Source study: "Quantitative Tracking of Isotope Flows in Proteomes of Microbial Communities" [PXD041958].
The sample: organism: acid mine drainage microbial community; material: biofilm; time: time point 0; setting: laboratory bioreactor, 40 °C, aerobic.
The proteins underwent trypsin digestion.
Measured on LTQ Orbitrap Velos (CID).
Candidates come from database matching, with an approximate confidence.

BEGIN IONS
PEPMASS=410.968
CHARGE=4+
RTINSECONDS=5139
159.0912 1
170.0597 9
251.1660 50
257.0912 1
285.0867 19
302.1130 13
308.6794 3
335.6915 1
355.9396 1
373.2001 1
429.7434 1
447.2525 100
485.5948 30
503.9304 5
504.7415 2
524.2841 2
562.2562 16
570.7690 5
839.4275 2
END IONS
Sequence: WDPVRELEDLGRR (confidence 99%)
Calculated monoisotopic mass: 1639.8431 Da | Explained intensity: 85% | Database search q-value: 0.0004 | Measured neutral mass: 1639.843 Da | Order not shown by the fragments: P3-E6, L10-R13
Explained peaks:
251.17  y4 2+
308.68  y5 2+
373.20  y6 2+
429.74  y7 2+
447.25  y11 3+
335.69  y11 4+
485.59  y12 3+
302.11  b2
570.77  b9 2+
504.74  b8-NH3 2+
562.26  b9-NH3 2+
159.09  Imm-W